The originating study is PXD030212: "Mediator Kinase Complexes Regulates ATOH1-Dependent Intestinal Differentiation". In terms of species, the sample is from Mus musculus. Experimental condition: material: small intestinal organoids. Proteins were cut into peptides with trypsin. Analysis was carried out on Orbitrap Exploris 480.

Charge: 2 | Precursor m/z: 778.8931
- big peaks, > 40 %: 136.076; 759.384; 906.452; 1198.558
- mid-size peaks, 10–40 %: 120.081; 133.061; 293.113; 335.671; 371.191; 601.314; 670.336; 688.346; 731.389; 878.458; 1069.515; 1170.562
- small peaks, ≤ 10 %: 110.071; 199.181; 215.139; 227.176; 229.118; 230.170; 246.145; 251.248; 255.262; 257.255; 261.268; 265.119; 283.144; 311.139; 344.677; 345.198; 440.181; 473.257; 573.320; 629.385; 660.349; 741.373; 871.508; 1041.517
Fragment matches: y(1) +N 133.061 | y(2) +L 246.145 | b(1) +[TMT6plex]-D 345.198 | b(2) +Q 473.257 | b(3) +Q 601.314 | b(4) +S 688.346 | b(5) +A 759.384 | b(6) +F 906.452 | b(7) +Y 1069.515 | b(8) +E 1198.558 | y(2)-NH3 229.118 | b(4)-H2O 670.336 | b(5)-H2O 741.373 | a(3) 573.320 | a(4) 660.349 | a(5) 731.389 | a(6) 878.458 | a(7) 1041.517 | a(8) 1170.562 | internal IL-CO 199.181 | internal IL 227.176 | internal YE-CO 265.119 | internal FY-CO 283.144 | internal YE 293.113 | internal FY 311.139 | internal FYE 440.181 | Imm-F 120.081 | Imm-Y 136.076 | tag ion 230.170
Candidates, best first:
1. [TMT6plex]-DQQSAFYEILN (99%)
Modifications: a TMT 6/10/11-plex tag on the N-terminus; Molecular formula: C67[13C]4H106N15[15N]O23; Theoretical neutral mass: 1555.7721 Da; Precursor mass error: -0.3 ppm; Matched intensity: 87%; Cleavages seen: 10 of 10; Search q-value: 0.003; Protein: Immunoglobulin G-binding protein A (spa, P38507); Protein positions: 103-113; Precursor neutral mass: 1555.772 Da; Cleavage: one end was not made by the enzyme